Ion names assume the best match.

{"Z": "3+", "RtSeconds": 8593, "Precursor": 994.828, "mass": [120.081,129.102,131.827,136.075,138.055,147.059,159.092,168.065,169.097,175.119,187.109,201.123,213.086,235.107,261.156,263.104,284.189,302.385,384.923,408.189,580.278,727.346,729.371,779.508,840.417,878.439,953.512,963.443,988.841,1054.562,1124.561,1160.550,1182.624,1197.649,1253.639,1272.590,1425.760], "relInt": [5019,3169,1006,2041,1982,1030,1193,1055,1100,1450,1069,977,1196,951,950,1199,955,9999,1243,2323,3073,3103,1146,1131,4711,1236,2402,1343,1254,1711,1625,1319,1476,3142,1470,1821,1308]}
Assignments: 120.081 Imm-F; 129.102 y1-H2O; 201.123 internal IS; 235.107 internal FD-CO; 261.156 internal FI; 263.104 internal FD; 408.189 y3; 580.278 y5; 727.346 y6; 840.417 y7; 953.512 y8; 988.841 prec-H2O+++; 1054.562 y9; 1182.624 y10; 1253.639 y11; 1272.590 b10; 1425.760 y13
Candidates:
#1 MKFDVFEDFISPTTAAQTLLFTAC(+71.04)SK [0.40]
#2 something unlisted [0.60]

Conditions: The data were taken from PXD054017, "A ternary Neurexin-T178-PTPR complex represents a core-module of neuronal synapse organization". Species listed for the study: Mus musculus and Rattus norvegicus. Conditions of this sample: material: brain membrane fraction; treatment: none (input membranes); method: Q Exactive HF-X, HCD top25. Digestion was done with trypsin. Dissociation method: HCD.